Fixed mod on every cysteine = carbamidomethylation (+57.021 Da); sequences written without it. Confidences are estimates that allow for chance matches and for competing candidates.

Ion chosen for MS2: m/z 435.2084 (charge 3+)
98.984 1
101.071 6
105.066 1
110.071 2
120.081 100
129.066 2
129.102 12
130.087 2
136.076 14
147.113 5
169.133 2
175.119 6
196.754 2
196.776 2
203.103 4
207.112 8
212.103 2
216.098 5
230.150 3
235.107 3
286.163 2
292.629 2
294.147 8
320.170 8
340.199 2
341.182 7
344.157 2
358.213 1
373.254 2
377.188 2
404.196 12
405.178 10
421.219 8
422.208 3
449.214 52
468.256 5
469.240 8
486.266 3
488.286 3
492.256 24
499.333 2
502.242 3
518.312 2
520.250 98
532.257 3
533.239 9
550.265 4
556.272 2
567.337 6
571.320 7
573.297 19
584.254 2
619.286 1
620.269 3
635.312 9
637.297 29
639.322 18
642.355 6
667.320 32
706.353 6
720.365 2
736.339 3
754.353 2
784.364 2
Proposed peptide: RYEAFSQQM[+15.9949]K
Confidence: very strong
Mass error: +0.5 ppm
Explained intensity: 84%
Bond coverage: 8 of 9
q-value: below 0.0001
Protein match: CDC48 protein (SMACR_00109, A0A8S8ZNS3)
Residues: 777-786
Species: Sordaria macrospora
Measured neutral mass: 1302.603 Da
Residues whose order the peaks leave open: R1-Y2
Assigned peaks:
- 147.113: y1
- 294.147: y2
- 422.208: y3
- 550.265: y4
- 637.297: y5
- 784.364: y6
- 320.170: b2
- 449.214: b3
- 520.250: b4
- 667.320: b5
- 754.353: b6
- 129.102: y1-H2O
- 130.087: y1-NH3
- 230.150: y2-CH4SO
- 404.196: y3-H2O
- 405.178: y3-NH3
- 486.266: y4-CH4SO
- 532.257: y4-H2O
- 533.239: y4-NH3
- 573.297: y5-CH4SO
- 619.286: y5-H2O
- 620.269: y5-NH3
- 720.365: y6-CH4SO
- 502.242: b4-H2O
- 736.339: b6-H2O
- 421.219: a3
- 492.256: a4
- 639.322: a5
- 207.112: internal FS-CO
- 216.098: internal SQ
- 235.107: internal FS
- 344.157: internal SQQ
- 101.071: imm Q
- 120.081: imm F
- 136.076: imm Y

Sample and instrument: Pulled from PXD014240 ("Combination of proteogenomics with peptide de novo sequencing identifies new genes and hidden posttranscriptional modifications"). Organism(s): Sordaria macrospora. Sample conditions: strain: R19027 (wild type); genotype: wild type; genome: PRJNA391581; material: mycelium; time: 7 days; medium: BMM liquid medium; method: trypsin digestion, pH 8. Protease for the digest: trypsin.